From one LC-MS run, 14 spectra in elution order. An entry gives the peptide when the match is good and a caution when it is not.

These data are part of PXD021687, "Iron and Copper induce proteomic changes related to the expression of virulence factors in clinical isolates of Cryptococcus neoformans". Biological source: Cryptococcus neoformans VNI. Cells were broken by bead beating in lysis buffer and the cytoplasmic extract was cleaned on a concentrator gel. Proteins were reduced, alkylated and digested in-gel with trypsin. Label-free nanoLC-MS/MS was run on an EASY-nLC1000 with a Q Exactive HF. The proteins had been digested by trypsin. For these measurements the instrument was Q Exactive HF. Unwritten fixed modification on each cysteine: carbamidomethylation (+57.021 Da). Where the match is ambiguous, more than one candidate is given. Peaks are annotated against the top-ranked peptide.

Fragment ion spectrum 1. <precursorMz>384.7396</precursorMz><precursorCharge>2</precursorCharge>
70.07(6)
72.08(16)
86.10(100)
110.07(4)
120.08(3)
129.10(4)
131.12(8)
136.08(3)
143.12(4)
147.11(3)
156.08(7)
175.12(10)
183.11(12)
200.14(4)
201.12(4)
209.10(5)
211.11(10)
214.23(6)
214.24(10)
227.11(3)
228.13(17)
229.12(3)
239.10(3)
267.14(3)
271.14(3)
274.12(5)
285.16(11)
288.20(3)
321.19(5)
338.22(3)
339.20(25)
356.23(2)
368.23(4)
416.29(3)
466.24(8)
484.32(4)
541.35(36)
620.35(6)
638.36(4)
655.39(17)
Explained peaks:
70.07,imm(P)
72.08,imm(V)
86.10,imm(L/I)
175.12,y1
200.14,a2
211.11,b2-NH3
228.13,b2
267.14,b3-H2O
271.14,NGV internal
285.16,b3
288.20,y2
368.23,y3-NH3
484.32,y4
541.35,y5
638.36,y6-NH3
655.39,y6
Rank 1: LNGVPLR
P(correct): 99%
Could also be: -
Intensity explained: 64% | Cleavages seen: 5 of 6 | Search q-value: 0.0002

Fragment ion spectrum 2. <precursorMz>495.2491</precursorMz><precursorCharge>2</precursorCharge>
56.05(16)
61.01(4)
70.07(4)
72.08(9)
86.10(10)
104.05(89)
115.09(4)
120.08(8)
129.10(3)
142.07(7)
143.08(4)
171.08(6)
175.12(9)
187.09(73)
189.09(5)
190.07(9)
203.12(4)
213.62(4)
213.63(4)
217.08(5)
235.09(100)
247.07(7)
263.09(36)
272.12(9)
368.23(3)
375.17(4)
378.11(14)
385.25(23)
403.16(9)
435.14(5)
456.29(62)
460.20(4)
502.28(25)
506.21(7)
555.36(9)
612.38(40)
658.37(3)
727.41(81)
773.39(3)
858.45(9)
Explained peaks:
70.07,imm(P)
72.08,imm(V)
86.10,imm(L/I)
104.05,imm(M)
175.12,y1
235.09,a2
247.07,MD internal
263.09,b2
272.12,DGV internal
368.23,y3-NH3
378.11,b3
385.25,y3
403.16,MDGV internal
435.14,b4
456.29,y4
555.36,y5
612.38,y6
727.41,y7
858.45,y8
Rank 1: MMDGVAPLR
P(correct): 99%
Could also be: -
Intensity explained: 72% | Cleavages seen: 7 of 8 | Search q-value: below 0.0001

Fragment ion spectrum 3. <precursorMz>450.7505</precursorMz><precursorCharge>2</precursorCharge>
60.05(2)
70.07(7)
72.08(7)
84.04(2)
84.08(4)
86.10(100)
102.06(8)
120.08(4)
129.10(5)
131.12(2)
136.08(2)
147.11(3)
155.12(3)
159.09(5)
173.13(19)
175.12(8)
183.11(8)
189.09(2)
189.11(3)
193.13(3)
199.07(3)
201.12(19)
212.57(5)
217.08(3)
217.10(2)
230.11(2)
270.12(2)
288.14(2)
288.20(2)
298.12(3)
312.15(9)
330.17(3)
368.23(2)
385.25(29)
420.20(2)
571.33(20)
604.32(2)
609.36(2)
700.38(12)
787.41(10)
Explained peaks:
60.05,imm(S)
70.07,imm(P)
84.04,imm(E-H2O)
86.10,imm(L/I)
102.06,imm(E)
159.09,imm(W)
173.13,a2
175.12,y1
183.11,b2-H2O
189.09,SE-CO internal
199.07,SE-H2O internal
201.12,b2
217.08,SE internal
288.20,y2
312.15,b3-H2O
330.17,b3
368.23,y3-NH3
385.25,y3
571.33,y4
700.38,y5
787.41,y6
Rank 1: LSEWPLR
P(correct): 99%
Could also be: -
Intensity explained: 82% | Cleavages seen: 6 of 6 | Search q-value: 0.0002

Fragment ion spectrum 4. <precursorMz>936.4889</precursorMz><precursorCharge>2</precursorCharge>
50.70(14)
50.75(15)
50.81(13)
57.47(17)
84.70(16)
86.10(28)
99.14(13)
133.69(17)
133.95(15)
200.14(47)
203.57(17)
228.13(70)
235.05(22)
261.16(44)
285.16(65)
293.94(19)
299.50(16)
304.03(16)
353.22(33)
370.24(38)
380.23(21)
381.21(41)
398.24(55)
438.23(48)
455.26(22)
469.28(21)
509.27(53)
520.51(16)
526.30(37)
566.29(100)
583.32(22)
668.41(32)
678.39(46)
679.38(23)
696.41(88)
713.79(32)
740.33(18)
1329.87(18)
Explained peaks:
86.10,imm(L/I)
200.14,a2
228.13,b2
261.16,y2
285.16,b3
370.24,a4
380.23,b4-H2O
381.21,b4-NH3
398.24,b4
438.23,b5-NH3
455.26,b5
509.27,b6-NH3
526.30,b6
566.29,b7-NH3
583.32,b7
668.41,a8
678.39,b8-H2O
679.38,b8-NH3
696.41,b8
Rank 1: QVGIGAGIPETSDATTINK
P(correct): 90%
Could also be: -
Intensity explained: 72% | Cleavages seen: 8 of 18 | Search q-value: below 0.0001

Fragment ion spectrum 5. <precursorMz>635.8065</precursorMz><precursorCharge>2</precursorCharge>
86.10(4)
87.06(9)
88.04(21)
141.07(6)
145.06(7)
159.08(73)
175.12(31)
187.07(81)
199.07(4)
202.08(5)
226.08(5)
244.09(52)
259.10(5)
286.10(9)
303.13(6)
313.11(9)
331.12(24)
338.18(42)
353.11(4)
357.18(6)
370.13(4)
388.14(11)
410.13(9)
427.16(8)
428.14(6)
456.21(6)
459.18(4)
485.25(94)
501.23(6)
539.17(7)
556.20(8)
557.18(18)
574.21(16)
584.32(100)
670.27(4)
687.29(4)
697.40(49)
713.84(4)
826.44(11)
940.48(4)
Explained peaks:
86.10,imm(L/I)
87.06,imm(N)
88.04,a1
145.06,GS internal
159.08,a2
175.12,y1
187.07,b2
202.08,SN internal
226.08,b3-H2O
244.09,b3
259.10,GSN internal
303.13,a4
313.11,b4-H2O
331.12,b4
338.18,y2
357.18,NEI internal
388.14,GSNE internal
427.16,b5-H2O
428.14,b5-NH3
485.25,y3
556.20,b6-H2O
557.18,b6-NH3
574.21,b6
584.32,y4
670.27,b7-NH3
687.29,b7
697.40,y5
826.44,y6
940.48,y7
Rank 1: DAGSNEIVFYR
P(correct): 99%
Could also be: -
Intensity explained: 92% | Cleavages seen: 9 of 10 | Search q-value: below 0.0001

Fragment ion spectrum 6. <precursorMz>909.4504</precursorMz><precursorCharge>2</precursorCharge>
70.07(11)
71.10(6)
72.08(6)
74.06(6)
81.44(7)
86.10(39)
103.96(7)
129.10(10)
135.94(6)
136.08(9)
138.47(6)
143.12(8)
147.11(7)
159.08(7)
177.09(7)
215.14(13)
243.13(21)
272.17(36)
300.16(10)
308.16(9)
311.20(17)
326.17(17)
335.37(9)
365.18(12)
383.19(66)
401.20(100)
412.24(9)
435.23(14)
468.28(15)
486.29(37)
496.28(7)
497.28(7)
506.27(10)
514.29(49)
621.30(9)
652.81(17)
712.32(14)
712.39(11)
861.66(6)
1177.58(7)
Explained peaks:
70.07,imm(P)
74.06,imm(T)
86.10,imm(L/I)
136.08,imm(Y)
159.08,TG internal
215.14,a2
243.13,b2
272.17,y2
300.16,LDA internal
326.17,b3-H2O
383.19,b4-H2O
401.20,b4
435.23,y3
486.29,a5
496.28,b5-H2O
506.27,y4
514.29,b5
621.30,y5
652.81,y11^2+
712.39,b7
Rank 1: EITGLPTNEELDAYPR
P(correct): 99%
Could also be: -
Intensity explained: 73% | Cleavages seen: 8 of 15 | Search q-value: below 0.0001

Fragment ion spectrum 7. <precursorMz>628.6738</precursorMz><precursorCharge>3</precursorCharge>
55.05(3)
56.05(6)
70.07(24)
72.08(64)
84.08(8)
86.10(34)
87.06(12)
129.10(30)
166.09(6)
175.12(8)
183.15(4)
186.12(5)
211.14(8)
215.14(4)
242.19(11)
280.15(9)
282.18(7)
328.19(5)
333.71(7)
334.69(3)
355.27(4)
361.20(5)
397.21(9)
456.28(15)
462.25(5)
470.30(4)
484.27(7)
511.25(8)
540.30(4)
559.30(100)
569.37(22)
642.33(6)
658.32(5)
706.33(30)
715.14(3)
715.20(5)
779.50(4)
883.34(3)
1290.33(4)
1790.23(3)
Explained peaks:
70.07,imm(P)
72.08,imm(V)
84.08,imm(K-NH3)
86.10,imm(L/I)
87.06,imm(N)
175.12,y1
183.15,PL-CO internal
211.14,PL internal
242.19,b2
280.15,y4^2+
282.18,PLA internal
328.19,LDV internal
333.71,b6^2+
355.27,b3
361.20,y2
397.21,PLAD internal
456.28,KLDV internal
462.25,y3
470.30,b4
511.25,PLADN internal
540.30,b10^2+
559.30,y4
569.37,b5
642.33,y5-CH4SO
658.32,y11^2+
706.33,y5
779.50,b7
Rank 1: IKLDVPLADNVM[Oxidation]PTWR
P(correct): 99%
Could also be: -
Intensity explained: 83% | Cleavages seen: 12 of 15 | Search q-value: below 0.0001

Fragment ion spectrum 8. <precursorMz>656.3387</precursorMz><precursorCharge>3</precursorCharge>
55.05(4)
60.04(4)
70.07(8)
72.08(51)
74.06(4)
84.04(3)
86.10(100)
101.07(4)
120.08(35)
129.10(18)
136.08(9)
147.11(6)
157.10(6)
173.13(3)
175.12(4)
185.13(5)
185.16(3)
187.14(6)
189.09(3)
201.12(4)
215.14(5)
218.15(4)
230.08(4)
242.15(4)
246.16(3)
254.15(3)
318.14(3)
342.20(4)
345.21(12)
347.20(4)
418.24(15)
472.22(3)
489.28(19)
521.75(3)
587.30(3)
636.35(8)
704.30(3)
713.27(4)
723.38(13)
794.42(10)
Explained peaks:
60.04,imm(S)
72.08,imm(V)
74.06,imm(T)
84.04,imm(Q-NH3)
86.10,imm(L/I)
101.07,imm(Q)
120.08,imm(F)
175.12,y1
185.13,IA internal
187.14,a2
215.14,b2
242.15,QL internal
246.16,y2
254.15,b3-H2O
347.20,y3
418.24,y4
489.28,y5
636.35,y6
704.30,b7
723.38,y7
794.42,y8
Rank 1: ITGSGCQLGSVIASFAATAR
P(correct): 99%
Could also be: -
Intensity explained: 74% | Cleavages seen: 10 of 19 | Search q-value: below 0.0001

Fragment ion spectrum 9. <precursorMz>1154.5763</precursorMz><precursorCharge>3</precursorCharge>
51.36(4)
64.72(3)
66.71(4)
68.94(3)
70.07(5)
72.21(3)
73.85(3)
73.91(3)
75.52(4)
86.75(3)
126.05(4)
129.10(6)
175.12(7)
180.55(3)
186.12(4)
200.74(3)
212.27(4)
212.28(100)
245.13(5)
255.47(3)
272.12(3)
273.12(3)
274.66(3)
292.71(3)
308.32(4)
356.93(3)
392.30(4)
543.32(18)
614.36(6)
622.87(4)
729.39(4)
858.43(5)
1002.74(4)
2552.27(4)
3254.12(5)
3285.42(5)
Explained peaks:
70.07,imm(P)
175.12,y1
186.12,b2
543.32,y5
614.36,y6
729.39,y7
858.43,y8
Rank 1: GKPFPDPYLLGASGCNASPFESLVVEDAPTGIR
P(correct): 60%
Could also be: -

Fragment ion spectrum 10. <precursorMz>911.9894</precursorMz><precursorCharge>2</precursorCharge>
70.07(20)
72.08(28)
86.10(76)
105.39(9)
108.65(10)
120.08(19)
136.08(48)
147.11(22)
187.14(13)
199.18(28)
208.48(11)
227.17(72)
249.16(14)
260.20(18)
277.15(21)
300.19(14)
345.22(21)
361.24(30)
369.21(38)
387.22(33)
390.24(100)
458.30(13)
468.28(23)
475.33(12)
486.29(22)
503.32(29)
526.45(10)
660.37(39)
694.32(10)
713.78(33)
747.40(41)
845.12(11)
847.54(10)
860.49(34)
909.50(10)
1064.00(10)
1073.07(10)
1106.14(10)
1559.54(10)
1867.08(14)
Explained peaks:
70.07,imm(P)
72.08,imm(V)
86.10,imm(L/I)
136.08,imm(Y)
147.11,y1
199.18,a2
227.17,b2
249.16,LY-CO internal
260.20,y2
277.15,LY internal
300.19,VIS internal
361.24,y3
369.21,ISPA internal
390.24,b3
475.33,a4
503.32,b4
660.37,y6
747.40,y7
860.49,y8
Rank 1: LLYLMDDVISPAMTIK
P(correct): 99%
Could also be: -
Intensity explained: 69% | Cleavages seen: 9 of 15 | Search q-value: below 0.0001

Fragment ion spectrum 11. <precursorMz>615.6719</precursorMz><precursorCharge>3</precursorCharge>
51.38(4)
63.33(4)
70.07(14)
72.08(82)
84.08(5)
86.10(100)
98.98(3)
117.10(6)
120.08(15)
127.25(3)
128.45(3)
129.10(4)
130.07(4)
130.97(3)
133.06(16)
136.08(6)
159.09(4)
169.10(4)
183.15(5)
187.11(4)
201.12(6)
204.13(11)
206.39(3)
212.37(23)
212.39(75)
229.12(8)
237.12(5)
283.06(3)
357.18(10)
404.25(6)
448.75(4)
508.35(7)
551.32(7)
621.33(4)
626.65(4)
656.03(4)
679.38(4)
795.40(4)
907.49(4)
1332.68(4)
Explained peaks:
70.07,imm(P)
72.08,imm(V)
84.08,imm(K-NH3)
86.10,imm(L/I)
120.08,imm(F)
129.10,y1-H2O
169.10,b2
187.11,y2-NH3
201.12,LS internal
204.13,y2
229.12,LD internal
357.18,LDQ internal
404.25,y4
508.35,b5
551.32,y5
679.38,y6
907.49,y8
Rank 1: APILLSEDVLDQFSLGK
P(correct): 90%
Could also be: -
Intensity explained: 60% | Cleavages seen: 7 of 16 | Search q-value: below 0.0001

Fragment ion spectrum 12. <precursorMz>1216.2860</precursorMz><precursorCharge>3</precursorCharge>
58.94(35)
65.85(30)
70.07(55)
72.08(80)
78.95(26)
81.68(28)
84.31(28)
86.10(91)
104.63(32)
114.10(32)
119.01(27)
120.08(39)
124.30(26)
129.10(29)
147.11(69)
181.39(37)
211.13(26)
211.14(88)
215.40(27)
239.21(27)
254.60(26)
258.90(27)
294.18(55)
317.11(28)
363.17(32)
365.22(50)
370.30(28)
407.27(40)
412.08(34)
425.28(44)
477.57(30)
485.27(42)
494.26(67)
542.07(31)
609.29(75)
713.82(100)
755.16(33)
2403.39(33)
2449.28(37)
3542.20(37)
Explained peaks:
70.07,imm(P)
72.08,imm(V)
86.10,imm(L/I)
120.08,imm(F)
129.10,y1-H2O
147.11,y1
294.18,y2
363.17,SFQ internal
365.22,y3
425.28,PLIT internal
485.27,b5
494.26,y4
609.29,y5
Rank 1: VTANVNDIGVLEVPLITENGSFQLNESALDEAFK
P(correct): 60%
Could also be: -

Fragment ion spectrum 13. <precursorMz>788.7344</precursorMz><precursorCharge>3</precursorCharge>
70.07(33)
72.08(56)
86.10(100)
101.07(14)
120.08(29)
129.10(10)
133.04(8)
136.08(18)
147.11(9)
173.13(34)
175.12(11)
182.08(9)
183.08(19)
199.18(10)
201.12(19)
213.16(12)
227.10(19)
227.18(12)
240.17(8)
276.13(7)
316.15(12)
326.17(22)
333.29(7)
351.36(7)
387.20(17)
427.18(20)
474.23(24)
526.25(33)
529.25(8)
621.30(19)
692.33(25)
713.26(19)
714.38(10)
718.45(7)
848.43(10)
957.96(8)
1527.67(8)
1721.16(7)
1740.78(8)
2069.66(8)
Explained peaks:
70.07,imm(P)
72.08,imm(V)
86.10,imm(L/I)
101.07,imm(Q)
120.08,imm(F)
173.13,LS-CO internal
175.12,y1
183.08,b2-H2O
201.12,LS internal
227.10,PE internal
276.13,FQ internal
326.17,PEV internal
387.20,y3
427.18,b4
474.23,y4
526.25,b5
621.30,y5
692.33,y6
714.38,PEVFQL internal
848.43,y8
Rank 1: [Acetyl]-SAPEVFQLSFGPLTGVAFSPDR
P(correct): 90%
Could also be: -
Intensity explained: 73% | Cleavages seen: 8 of 21 | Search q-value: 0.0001

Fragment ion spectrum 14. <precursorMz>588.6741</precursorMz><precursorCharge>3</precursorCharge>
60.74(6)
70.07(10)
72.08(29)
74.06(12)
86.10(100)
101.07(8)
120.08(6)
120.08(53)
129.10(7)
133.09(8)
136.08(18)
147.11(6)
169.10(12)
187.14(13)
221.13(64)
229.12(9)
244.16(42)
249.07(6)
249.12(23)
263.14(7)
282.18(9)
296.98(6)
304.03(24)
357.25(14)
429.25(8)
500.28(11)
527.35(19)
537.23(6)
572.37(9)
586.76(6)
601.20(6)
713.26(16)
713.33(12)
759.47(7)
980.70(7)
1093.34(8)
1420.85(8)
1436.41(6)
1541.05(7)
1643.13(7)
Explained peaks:
70.07,imm(P)
74.06,y1^2+
86.10,imm(L/I)
101.07,imm(Q)
120.08,imm(F)
129.10,y1-H2O
147.11,y1
169.10,PA internal
221.13,a2
244.16,y2
249.12,b2
282.18,PAL internal
357.25,y3
429.25,FPAL internal
500.28,PALFA internal
527.35,y5
Rank 1: TFPALFALFTQGLLPK
P(correct): 90%
Could also be: -
Intensity explained: 63% | Cleavages seen: 5 of 15 | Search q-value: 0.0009